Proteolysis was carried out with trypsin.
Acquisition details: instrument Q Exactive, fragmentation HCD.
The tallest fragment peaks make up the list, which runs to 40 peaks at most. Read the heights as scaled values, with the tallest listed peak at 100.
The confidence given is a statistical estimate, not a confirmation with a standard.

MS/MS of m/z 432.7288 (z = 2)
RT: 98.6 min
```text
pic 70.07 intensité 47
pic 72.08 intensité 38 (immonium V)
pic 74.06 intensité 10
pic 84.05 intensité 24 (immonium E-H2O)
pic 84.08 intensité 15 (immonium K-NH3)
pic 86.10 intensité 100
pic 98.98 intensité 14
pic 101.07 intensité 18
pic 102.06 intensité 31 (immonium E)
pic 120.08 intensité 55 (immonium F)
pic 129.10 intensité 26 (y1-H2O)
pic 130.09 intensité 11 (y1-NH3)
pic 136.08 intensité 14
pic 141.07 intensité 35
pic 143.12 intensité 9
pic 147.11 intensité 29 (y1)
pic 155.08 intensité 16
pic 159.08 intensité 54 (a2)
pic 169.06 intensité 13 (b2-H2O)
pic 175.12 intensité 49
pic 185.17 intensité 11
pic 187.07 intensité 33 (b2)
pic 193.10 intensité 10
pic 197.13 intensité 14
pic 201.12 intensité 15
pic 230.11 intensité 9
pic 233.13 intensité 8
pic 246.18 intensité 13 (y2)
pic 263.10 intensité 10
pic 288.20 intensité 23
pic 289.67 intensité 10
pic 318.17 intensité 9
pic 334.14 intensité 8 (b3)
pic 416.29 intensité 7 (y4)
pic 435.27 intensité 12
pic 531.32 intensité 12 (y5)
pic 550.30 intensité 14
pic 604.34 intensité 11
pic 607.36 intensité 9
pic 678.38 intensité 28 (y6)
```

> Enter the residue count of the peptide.
8 residues.

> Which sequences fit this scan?
* GEFDAVVK, 99%

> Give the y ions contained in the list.
y1, y2, y4, y5 and y6.

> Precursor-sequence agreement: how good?
+4.8 ppm, based on a calculated m/z of 432.7267.